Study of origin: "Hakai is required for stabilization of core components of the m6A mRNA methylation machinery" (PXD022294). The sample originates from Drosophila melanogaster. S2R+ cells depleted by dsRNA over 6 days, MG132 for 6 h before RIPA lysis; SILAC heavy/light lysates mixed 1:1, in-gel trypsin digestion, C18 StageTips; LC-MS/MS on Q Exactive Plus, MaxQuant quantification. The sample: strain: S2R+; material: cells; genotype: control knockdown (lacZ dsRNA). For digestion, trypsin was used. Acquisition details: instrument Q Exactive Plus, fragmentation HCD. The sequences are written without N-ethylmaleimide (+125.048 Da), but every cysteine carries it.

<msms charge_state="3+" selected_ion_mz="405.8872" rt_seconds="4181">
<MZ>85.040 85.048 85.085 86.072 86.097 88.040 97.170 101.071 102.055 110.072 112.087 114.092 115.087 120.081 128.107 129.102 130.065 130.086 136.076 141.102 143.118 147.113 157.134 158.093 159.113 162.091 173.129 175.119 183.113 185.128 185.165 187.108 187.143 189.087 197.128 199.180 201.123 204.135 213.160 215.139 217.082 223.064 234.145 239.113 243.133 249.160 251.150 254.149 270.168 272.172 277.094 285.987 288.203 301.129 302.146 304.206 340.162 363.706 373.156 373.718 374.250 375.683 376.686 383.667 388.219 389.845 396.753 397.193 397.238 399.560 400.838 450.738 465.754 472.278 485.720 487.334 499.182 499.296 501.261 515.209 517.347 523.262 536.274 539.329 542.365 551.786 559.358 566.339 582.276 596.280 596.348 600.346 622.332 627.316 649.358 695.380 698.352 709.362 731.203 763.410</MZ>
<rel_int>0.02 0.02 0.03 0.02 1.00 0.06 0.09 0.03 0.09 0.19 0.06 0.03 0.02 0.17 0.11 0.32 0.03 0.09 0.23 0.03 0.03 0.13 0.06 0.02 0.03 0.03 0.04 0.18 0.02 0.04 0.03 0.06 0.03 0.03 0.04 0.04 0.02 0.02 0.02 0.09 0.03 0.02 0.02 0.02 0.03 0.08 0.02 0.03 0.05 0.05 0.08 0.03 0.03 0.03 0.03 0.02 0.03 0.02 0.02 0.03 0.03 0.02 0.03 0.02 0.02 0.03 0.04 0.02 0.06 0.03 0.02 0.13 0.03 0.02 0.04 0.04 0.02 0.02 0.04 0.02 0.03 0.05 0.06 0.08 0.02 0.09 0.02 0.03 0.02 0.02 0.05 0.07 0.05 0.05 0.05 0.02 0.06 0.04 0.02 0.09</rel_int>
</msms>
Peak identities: y_1 175.119; y_2 272.172; y_4 499.296; y_5 600.346; y_6 763.410; y_7^2 450.738; y_8^2 501.261; y_9^2 551.786; b_2 215.139; y_1-NH3 158.093; b_2-H2O 197.128; a_2 187.143; int. TTH 340.162; imm(L/I) 86.097; imm(H) 110.072; imm(R-NH3) 112.087; imm(Y) 136.076
Peptide: ITTHYTLNPR
Confidence in the match: near certain
PTMs: none; Formula: C54H86N16O16; Error: -0.8 ppm; Explained intensity: 40%; Bonds covered: 8 of 9; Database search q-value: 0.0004; Protein: Electron transfer flavoprotein-ubiquinone oxidoreductase (Etf-QO, Q7JWF1); Protein's organism: Drosophila melanogaster; Order not fixed by the main ion series: L7-N8